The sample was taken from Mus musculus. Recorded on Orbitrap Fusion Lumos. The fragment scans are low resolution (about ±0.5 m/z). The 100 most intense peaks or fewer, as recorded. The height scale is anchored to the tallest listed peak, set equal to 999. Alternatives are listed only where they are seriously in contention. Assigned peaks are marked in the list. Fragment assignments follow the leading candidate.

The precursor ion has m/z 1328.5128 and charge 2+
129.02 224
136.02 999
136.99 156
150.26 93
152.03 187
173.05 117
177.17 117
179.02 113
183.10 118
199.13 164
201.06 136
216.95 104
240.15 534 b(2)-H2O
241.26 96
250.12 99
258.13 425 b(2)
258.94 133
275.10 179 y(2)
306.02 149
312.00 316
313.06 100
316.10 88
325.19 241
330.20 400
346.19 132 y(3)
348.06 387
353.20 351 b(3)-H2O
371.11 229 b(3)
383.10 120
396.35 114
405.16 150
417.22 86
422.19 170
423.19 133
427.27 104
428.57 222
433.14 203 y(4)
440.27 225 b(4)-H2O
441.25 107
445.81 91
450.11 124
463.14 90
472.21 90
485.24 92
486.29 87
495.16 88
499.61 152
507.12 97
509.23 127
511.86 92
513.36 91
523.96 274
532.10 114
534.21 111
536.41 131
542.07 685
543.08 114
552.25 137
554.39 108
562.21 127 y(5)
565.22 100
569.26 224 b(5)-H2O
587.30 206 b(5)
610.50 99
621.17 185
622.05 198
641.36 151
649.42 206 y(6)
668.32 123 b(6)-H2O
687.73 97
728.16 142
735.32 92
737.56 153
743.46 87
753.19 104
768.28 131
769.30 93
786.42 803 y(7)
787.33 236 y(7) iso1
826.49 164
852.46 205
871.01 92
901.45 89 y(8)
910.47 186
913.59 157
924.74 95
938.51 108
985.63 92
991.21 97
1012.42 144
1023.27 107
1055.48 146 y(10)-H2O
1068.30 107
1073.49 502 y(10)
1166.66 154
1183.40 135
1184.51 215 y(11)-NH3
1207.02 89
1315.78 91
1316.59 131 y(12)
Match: EQLSEVEGS(ph)GEDDQGDDHSESAQK [95%]
Molecular formula: C100H155N30O53P
Calculated monoisotopic mass: 2655.0093 Da
Error: +0.6 ppm
Bond coverage: 12 of 23
From protein: Ubiquitin carboxyl-terminal hydrolase 4 (Usp4, P35123)
Neutral mass: 2655.011 Da
Residues whose order the peaks leave open: E1-Q2, S4-E5, V6-D12, D13-Q14, G15-D16, Q23-K24